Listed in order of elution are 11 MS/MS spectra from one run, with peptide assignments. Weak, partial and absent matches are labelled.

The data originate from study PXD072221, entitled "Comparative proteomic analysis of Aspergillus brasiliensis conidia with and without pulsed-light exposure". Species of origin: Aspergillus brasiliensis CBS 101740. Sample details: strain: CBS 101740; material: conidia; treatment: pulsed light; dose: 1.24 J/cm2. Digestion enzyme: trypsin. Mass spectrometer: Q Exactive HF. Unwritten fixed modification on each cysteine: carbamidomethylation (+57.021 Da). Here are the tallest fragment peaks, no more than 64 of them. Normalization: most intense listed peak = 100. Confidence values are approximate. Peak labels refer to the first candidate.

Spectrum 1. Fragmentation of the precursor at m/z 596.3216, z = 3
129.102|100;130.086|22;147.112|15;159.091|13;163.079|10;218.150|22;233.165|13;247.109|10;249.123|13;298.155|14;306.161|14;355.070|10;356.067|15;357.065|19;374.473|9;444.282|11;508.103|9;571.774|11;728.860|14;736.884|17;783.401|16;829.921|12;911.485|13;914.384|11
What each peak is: nothing assigned
Best match: unassigned

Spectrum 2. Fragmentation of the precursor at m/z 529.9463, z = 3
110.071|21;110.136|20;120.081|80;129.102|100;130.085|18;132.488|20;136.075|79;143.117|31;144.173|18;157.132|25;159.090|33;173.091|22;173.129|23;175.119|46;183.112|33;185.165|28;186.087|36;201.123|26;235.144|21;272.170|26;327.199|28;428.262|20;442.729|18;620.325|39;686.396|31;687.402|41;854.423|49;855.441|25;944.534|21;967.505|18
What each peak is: 175.119: y1 +R, 272.170: y2 +P, 854.423: y8, 620.325: b5, 967.505: b8 +ISF, 183.112: b2-NH3, 173.129: int. IS-CO, 201.123: int. IS, 110.071: imm H, 120.081: imm F, 136.075: imm Y, 159.090: imm W
Best match: KAAYWISFGPHGPR with an M+1 precursor
Estimated probability: 0.90

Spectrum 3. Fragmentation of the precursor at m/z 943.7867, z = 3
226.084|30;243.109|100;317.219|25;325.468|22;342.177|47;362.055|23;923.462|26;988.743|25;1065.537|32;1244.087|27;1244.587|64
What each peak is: 317.219: y3 +AVK, 1065.537: y20++, 1244.587: y23++ +NDE, 243.109: b2 +NQ, 342.177: b3 +V, 226.084: b2-NH3
Best match: NQVNDEN[+0.9840]GLGGQIDEDDKQTILDAVK
Estimated probability: 0.20
Could also be: NQVNDENGLGGQIDEDDKQ[+0.9840]TILDAVK (prob. 0.20); NQVNDENGLGGQ[+0.9840]IDEDDKQTILDAVK (prob. 0.20)

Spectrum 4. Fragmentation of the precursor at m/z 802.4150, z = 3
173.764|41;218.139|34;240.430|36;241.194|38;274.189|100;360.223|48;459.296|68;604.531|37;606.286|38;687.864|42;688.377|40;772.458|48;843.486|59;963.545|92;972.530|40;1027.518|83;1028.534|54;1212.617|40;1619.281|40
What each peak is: 360.223: y3 +NVK, 459.296: y4 +V, 772.458: y7 +AEI, 843.486: y8 +A, 972.530: y9 +E, 1027.518: y19++
Best match: VSYPAEFHSQTAIEAAEIVNVK with an M+2 precursor
Estimated probability: 0.90

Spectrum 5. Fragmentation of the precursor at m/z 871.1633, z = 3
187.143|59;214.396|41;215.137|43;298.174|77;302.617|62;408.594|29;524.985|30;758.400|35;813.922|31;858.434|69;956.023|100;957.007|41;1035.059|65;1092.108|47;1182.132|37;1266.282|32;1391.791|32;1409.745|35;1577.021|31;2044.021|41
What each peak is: 956.023: y17++, 1035.059: y19++ +SA, 215.137: b2 +LT, 298.174: b3-H2O, 187.143: a2
Best match: LTTILSAPTLTAADKQQIVQELQK with an M+1 precursor
Estimated probability: 0.60

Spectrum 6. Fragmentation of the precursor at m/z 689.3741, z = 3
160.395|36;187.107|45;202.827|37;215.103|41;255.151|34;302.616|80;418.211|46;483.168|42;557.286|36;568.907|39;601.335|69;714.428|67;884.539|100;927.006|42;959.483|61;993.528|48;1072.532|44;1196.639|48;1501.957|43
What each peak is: 959.483: y8, 215.103: b2 +DV, 993.528: b9, 187.107: a2
Best match: DVVDRPIPTLPDDCLLVK with an M+1 precursor
Estimated probability: 0.60

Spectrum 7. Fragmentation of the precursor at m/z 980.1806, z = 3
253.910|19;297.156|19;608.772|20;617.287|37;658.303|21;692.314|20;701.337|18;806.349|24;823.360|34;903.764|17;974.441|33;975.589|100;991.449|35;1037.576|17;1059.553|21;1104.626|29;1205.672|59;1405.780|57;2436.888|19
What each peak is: 975.589: y9, 1104.626: y10 +E, 1205.672: y11 +T, 1405.780: y13 +SL, 823.360: b7, 991.449: b9 +PA, 617.287: b11++ +QN, 806.349: b7-NH3, 974.441: b9-NH3, 608.772: b11-NH3++, 658.303: b12-NH3++, 701.337: b13-H2O++, 297.156: int. PAQ
Best match: QHTNVENPAQNVSISLTEPVALTFSLK with an M+1 precursor
Estimated probability: 0.80
Could also be: QHTNVENPAQN[+0.9840]VSISLTEPVALTFSLK (prob. 0.05)

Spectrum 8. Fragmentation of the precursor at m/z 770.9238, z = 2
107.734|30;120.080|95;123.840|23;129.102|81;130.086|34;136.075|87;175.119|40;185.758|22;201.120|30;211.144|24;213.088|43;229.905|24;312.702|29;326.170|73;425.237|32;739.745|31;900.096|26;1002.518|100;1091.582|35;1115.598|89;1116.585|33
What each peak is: 175.119: y1 +R, 1002.518: y10, 1115.598: y11 +I, 213.088: b2 +DP, 326.170: b3 +I, 425.237: b4 +V
Best match: DPIVIGVDVAEGSLR with an M+1 precursor
Estimated probability: 0.90

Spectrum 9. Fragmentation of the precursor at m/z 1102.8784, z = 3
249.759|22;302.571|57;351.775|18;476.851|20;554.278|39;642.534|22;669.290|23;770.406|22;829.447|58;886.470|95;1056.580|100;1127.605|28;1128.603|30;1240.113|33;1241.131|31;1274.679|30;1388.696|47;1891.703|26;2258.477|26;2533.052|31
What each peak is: 829.447: y7, 886.470: y8 +G, 1056.580: y10 +GI, 1127.605: y11 +A, 1274.679: y12 +F, 554.278: b5, 1128.603: y11 13C
Best match: EVDPLVYNM[+15.9949]SLEDPGQINFAGIGGLNEQIR with an M+2 precursor
Estimated probability: 0.45
Could also be: EVDPLVYNMSLEDP[+15.9949]GQINFAGIGGLNEQIR with an M+2 precursor (prob. 0.10)

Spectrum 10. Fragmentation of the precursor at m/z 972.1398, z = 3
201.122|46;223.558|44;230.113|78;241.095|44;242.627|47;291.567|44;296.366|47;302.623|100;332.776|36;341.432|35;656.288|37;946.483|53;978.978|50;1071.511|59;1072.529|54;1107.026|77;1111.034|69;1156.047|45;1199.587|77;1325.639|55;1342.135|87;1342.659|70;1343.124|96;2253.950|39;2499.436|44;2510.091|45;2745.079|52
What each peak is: 1199.587: y10, 1071.511: y18++, 1107.026: y19++ +A, 1342.135: y24++, 230.113: b2 +TQ
Best match: TQGDLNAAADILCELQVETFGSM[+15.9949]TRR with an M+2 precursor
Estimated probability: 0.60

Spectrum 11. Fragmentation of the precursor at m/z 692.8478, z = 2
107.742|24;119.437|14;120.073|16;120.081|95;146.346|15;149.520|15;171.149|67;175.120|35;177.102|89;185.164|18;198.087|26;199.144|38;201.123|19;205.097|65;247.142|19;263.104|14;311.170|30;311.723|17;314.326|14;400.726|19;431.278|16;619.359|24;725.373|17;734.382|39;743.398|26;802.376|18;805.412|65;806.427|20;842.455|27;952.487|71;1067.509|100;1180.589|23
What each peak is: 175.120: y1 +R, 619.359: y4 +W[+31.9898]LI, 734.382: y5 +D, 805.412: y6 +A, 952.487: y7 +F, 1067.509: y8 +D, 1180.589: y9 +L, 205.097: b2 +GF, 177.102: a2, 263.104: int. DF, 120.081: imm F
Best match: GFLDFADW[+31.9898]LIR
Estimated probability: 0.85